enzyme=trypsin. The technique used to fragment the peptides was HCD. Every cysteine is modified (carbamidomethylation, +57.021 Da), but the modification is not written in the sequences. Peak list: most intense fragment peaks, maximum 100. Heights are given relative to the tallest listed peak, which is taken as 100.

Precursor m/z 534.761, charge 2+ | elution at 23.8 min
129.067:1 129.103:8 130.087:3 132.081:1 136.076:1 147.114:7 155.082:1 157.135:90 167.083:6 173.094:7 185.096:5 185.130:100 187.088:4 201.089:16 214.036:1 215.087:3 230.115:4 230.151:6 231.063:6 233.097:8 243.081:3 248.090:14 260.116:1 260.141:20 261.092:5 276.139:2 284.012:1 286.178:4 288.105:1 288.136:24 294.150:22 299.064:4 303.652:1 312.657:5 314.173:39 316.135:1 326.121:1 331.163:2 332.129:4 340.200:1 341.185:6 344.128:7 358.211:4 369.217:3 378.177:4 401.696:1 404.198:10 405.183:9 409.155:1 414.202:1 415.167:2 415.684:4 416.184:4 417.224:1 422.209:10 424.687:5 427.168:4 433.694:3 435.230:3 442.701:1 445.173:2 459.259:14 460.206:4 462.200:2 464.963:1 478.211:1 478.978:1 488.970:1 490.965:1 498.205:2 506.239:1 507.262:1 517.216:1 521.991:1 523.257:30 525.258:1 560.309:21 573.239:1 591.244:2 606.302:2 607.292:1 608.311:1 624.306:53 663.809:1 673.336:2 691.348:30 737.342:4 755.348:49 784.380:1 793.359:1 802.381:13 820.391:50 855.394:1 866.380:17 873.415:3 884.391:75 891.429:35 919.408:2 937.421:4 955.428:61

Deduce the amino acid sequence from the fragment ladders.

Taking the precursor at m/z 534.761 with its charge of 2+, we get a neutral mass of 1067.507 Da.

The y series goes from the C-terminus, and its starting value is water plus a proton (19.018):
y1 147.114: +128.096 = K
y2 294.150: +147.036 = M(+15.99)
y3 422.209: +128.059 = Q
y4 523.257: +101.048 = T
y5 624.306: +101.049 = T
y6 755.348: +131.042 = M
y7 884.391: +129.043 = E
y8 955.428: +71.037 = A
The last y ion falls 113.09 short of MH+, which corresponds to L/I

Stepping through the b ions from the N-terminus, beginning from a proton (1.007):
b2 185.130: +184.123 = maybe A + L/I; order not shown
b3 314.173: +129.043 = E

It matches IAEMTTQM[+15.9949]K, which is 1067.499 Da by calculation. These steps cannot tell L from I.

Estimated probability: 99%
Annotated peaks: 129.10 [y1-H2O], 130.09 [y1-NH3], 147.11 [y1], 157.14 [a2], 173.09 [AE-CO internal], 185.13 [b2], 201.09 [AE internal], 215.09 [MT-H2O internal], 230.12 [TQ internal], 230.15 [y2-CH4SO], 233.10 [MT internal], 243.08 [EM-H2O internal], 261.09 [EM internal], 276.14 [y2-H2O], 286.18 [a3], 294.15 [y2], 303.65 [y5-H2O^2], 312.66 [y5^2], 314.17 [b3], 331.16 [TTQ internal], 332.13 [AEM internal], 358.21 [y3-CH4SO], 378.18 [y6^2], 404.20 [y3-H2O], 405.18 [y3-NH3], 422.21 [y3], 433.69 [y7-H2O^2], 442.70 [y7^2], 459.26 [y4-CH4SO], 523.26 [y4], 560.31 [y5-CH4SO], 606.30 [y5-H2O], 624.31 [y5], 691.35 [y6-CH4SO], 737.34 [y6-H2O], 755.35 [y6], 820.39 [y7-CH4SO], 866.38 [y7-H2O], 884.39 [y7], 891.43 [y8-CH4SO], 937.42 [y8-H2O], 955.43 [y8]